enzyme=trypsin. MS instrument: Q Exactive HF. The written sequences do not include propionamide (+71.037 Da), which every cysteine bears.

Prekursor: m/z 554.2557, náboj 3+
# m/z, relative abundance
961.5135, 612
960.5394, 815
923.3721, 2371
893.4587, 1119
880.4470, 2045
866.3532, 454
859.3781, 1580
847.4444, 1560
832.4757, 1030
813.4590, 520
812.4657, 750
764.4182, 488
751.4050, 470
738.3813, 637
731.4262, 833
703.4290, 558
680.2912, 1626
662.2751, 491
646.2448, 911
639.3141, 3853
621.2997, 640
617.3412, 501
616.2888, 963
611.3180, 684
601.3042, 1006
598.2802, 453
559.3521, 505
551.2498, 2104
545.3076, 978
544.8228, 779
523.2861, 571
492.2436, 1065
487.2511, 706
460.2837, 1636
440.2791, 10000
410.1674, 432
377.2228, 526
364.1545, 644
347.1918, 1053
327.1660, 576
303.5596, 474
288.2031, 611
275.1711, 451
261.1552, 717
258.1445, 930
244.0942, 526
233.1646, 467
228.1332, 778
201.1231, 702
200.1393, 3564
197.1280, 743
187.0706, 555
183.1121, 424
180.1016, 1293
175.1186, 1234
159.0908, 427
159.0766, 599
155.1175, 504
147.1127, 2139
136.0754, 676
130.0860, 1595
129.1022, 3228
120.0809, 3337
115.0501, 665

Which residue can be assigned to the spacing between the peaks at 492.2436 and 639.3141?
The peaks are 147.0705 apart, matching phenylalanine (F) with residue mass 147.0684.

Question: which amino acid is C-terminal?
Lysine [K].

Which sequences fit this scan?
{"KTDFFVGGEEGM[Oxidation]AEK": "99%"}

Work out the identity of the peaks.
{"120.0809": "immonium F", "129.1022": "y1-H2O", "130.0860": "y1-NH3", "147.1127": "y1", "244.0942": "internal-GGE", "258.1445": "y2-H2O", "327.1660": "b3-H2O", "347.1918": "y3", "410.1674": "internal-DFF", "487.2511": "y5-CH4SO", "492.2436": "b4", "551.2498": "y5", "611.3180": "a5", "616.2888": "y6-CH4SO", "621.2997": "b5-H2O", "639.3141": "b5", "662.2751": "y6-H2O", "680.2912": "y6", "738.3813": "b6", "859.3781": "y9-CH4SO", "866.3532": "y8", "923.3721": "y9"}

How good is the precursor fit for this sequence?
Compared with the calculated m/z (554.2556), the error amounts to +0.1 ppm.